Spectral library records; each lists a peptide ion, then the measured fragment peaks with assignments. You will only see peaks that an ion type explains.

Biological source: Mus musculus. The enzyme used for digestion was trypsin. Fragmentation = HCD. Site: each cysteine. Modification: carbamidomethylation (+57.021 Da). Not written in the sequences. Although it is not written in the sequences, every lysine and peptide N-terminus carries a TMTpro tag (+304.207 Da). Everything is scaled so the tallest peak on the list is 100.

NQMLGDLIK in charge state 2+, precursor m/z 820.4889
286.140	3	int(LGD)
305.214	15	intact tag
391.263	5	a1
419.257	31	b1
451.320	77	y1
519.322	8	a2
547.316	40	b2
564.404	29	y2
650.361	13	a3
677.488	58	y3
678.357	51	b3
763.446	9	a4
791.441	50	b4
792.516	11	y4
811.483	15	parent-H2O++
811.975	34	parent-NH3++
848.463	15	b5
849.537	53	y5
946.463	5	b6-NH3
962.620	32	y6
963.489	100	b6
1048.579	7	a7
1059.547	3	b7-NH3
1076.573	58	b7
1093.662	19	y7
1161.661	5	a8
1172.630	3	b8-NH3
1189.656	55	b8
1203.706	3	y8-H2O
1204.698	7	y8-NH3
1221.721	13	y8
Probability: 99%

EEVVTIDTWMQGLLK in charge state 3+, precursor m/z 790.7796
159.092	29	Imm-W
305.214	9	intact tag
451.320	100	y1
564.404	20	y2
662.369	9	b3
734.511	17	y4
761.436	16	b4
844.475	8	b5-H2O
862.484	9	b5
1090.596	7	b7
1173.633	12	b8-H2O
1191.642	9	b8
Probability: 99%

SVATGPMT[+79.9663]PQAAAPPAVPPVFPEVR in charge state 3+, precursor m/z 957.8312
141.102	3	int(AP-CO)
169.097	7	int(AP)
195.113	5	int(PP)
226.118	19	int(PQ)
266.150	16	int(APP)
268.165	4	int(PAV)
274.187	13	y2
297.156	10	int(PQA)
365.218	33	int(PPAV)
368.192	6	int(PQAA)
392.247	4	b1
422.239	3	y7++
439.230	4	int(PQAAA)
470.766	21	y8++
491.315	7	b2
500.282	9	y4
562.352	12	b3
647.351	6	y5
652.871	45	y12++
663.400	18	b4
667.346	3	int(PPVFPE)
720.421	25	b5
843.472	8	y7
920.518	3	a7
923.499	4	y8-NH3
940.524	91	y8
948.514	19	b7
1031.551	68	b8-H3PO4
1039.594	6	y9
1110.628	6	y10
1207.681	16	y11
1287.714	4	y12-NH3
1304.737	100	y12
1327.699	3	b11-H3PO4
1375.773	18	y13
1398.743	6	b12-H3PO4
1446.814	10	y14
1469.777	16	b13-H3PO4
1496.716	7	b12
1567.754	15	b13
Probability: 99%